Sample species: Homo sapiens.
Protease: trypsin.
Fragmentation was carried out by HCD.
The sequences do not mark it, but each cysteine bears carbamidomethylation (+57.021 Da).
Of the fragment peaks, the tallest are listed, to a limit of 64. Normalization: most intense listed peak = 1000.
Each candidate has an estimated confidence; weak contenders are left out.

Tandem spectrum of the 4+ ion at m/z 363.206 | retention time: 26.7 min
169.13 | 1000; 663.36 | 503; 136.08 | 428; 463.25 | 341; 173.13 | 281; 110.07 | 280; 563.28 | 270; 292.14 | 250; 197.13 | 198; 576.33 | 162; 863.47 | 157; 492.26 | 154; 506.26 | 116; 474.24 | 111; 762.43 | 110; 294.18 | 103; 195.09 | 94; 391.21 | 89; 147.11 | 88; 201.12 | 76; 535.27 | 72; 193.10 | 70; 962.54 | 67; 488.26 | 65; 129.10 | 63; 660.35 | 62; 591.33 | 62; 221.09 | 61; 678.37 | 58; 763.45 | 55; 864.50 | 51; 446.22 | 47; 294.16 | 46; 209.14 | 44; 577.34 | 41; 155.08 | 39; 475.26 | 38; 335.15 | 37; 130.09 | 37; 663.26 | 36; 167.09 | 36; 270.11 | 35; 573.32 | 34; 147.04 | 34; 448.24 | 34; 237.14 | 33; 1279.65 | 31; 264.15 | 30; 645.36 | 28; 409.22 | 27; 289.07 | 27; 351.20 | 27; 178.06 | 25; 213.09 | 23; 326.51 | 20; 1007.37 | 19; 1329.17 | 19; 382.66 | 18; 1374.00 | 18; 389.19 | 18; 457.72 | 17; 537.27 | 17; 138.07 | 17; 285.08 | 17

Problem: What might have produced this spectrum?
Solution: PVPGHVTVSICRK - 0.99

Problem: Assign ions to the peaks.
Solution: imm(H) (110.07), y1-18 (129.10), y1-17 (130.09), y1 (147.11), int. PG (155.08), int. GH-28 (167.09), a2 (169.13), int. VT-28 (173.13), int. GH (195.09), b2 (197.13), int. VT (201.12), int. HV-28 (209.14), int. HV (237.14), int. PGH (292.14), int. GHV (294.16), b3 (294.18), b4 (351.20), int. VPGH (391.21), y3-17 (446.22), y3 (463.25), b5 (488.26), int. PGHVT (492.26), y4 (576.33), int. PGHVTV (591.33), y5-18 (645.36), y5 (663.36), y6 (762.43), y7 (863.47), y8 (962.54)